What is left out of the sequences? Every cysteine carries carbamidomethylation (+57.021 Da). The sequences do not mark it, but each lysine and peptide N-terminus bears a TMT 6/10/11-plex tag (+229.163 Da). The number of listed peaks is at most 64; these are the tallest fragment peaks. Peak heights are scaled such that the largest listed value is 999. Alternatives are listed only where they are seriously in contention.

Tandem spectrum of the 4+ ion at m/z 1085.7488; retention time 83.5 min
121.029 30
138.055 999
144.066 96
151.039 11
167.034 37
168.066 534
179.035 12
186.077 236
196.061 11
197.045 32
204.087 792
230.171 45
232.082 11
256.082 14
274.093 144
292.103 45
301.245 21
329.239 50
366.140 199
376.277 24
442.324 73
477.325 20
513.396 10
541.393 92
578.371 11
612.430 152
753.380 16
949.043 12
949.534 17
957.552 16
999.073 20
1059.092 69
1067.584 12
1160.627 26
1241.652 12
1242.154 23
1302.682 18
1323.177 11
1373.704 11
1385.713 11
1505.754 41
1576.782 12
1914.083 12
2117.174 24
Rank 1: VLVAPPSEEANTTK carrying about 2426 Da of N-glycan of unsettled composition
Certainty: 0.90
Labelled peaks: 138.06: HexNAc fragment | 144.07: HexNAc fragment | 168.07: HexNAc-2H2O | 186.08: HexNAc-H2O | 204.09: HexNAc | 230.17: tag ion | 301.25: a1 | 329.24: b1 | 366.14: HexHexNAc | 376.28: y1 | 442.32: b2 | 477.33: y2 | 513.40: a3 | 541.39: b3 | 578.37: y3 | 612.43: b4 | 957.55: Y0^2 | 1059.09: Y1^2 | 1160.63: Y2^2 | 1241.65: Y3^2 | 1242.15: Y3^2 isotope | 1302.68: y10 | 1373.70: y11 | 2117.17: Y1

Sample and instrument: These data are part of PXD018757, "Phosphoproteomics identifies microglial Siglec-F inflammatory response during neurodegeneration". This one is from Mus musculus. Experimental condition: method: TMT labelled, phosphopeptide enrichment, LC-MS/MS. Protein digestion was performed with trypsin. For these spectra the fragmentation method was HCD.